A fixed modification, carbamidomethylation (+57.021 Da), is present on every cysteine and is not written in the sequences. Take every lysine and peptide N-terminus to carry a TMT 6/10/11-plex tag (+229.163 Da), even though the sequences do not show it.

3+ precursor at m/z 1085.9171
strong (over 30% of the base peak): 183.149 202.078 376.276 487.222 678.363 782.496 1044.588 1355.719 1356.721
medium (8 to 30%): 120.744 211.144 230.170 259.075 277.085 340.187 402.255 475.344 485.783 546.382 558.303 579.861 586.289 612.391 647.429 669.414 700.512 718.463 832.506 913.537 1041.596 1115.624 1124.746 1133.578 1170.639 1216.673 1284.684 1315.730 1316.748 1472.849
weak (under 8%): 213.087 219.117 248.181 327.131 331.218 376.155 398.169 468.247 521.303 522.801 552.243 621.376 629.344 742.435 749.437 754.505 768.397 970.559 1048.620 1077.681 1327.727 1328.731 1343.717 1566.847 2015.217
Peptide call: TAPIGIMGAENAPIEM[+15.9949]VVTAPDNATAVK
Match probability: 0.99
Close rivals: none
Modified residues: oxidation on M16 | Calculated mass: 3254.7296 Da | Mass error: -0.0 ppm | Explained intensity: 71% | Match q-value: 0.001 | Neutral mass: 3254.729 Da
Annotated peaks: 183.15 (int PI-CO), 211.14 (int PI), 213.09 (int PD), 230.17 (tag ion), 259.08 (int EM[+15.9949]-H2O), 277.09 (int EM[+15.9949]), 327.13 (int PDN), 331.22 (b1), 340.19 (int PIE), 376.16 (int EM[+15.9949]V), 376.28 (y1), 398.17 (int APDN), 402.26 (b2), 475.34 (y2), 487.22 (int PIEM[+15.9949]), 522.80 (y8^2), 546.38 (y3), 586.29 (int PIEM[+15.9949]V), 612.39 (b4), 647.43 (y4), 669.41 (b5), 718.46 (y5), 754.51 (a6), 782.50 (b6), 832.51 (y6), 913.54 (b7), 970.56 (b8), 1041.60 (b9), 1044.59 (y8), 1115.62 (y9), 1170.64 (b10), 1216.67 (y10), 1284.68 (b11), 1315.73 (y11), 1327.73 (a12), 1328.73 (a12 M+1), 1355.72 (b12), 1356.72 (b12 M+1)

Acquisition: The sample was taken from Chryseobacterium sp. P567. Conditions of this sample: strain: WX1; material: cells; time: 24 h; medium: doxycycline degradation medium. Peptides were generated by digestion with trypsin. Measured on Orbitrap Exploris 480 (HCD).